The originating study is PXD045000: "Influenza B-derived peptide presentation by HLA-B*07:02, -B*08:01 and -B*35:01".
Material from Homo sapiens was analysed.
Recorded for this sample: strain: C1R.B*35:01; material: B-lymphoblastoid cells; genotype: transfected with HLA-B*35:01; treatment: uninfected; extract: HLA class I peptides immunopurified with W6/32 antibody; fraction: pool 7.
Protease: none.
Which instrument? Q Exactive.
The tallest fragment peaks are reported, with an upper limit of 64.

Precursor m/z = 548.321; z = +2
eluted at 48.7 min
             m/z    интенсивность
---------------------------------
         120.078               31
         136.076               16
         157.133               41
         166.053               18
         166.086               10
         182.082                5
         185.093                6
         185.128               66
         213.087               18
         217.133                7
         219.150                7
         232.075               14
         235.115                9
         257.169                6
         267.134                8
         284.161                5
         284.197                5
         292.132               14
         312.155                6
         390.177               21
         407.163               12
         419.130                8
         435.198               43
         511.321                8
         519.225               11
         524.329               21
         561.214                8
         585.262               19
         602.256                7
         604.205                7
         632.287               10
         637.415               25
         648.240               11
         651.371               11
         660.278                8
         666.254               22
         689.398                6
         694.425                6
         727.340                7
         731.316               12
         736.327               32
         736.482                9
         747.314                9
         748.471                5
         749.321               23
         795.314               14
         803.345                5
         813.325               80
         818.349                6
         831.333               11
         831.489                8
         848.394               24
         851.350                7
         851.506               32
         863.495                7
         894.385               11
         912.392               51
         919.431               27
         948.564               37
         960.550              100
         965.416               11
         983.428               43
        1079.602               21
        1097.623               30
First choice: FPDVLVHRL, 90%
PTMs: none | Molecular formula: C52H82N14O12 | Calculated mass: 1094.6237 Da | Share of listed intensity explained: 14% | Bonds covered: 5 of 8 | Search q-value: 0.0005 | Neutral mass: 1094.627 Da
Explained peaks: y8 948.564, y7 851.506, imm F 120.078, y5 637.415, y4 524.329, y6 736.482, a2 217.133
Apparently also in the isolation window: IAVFM[Oxidation]EHSF [z=2] - y1 166.086, b2 185.128, b3 284.197, y3 390.177, y5 666.254, y6 813.325, y7 912.392, y8 983.428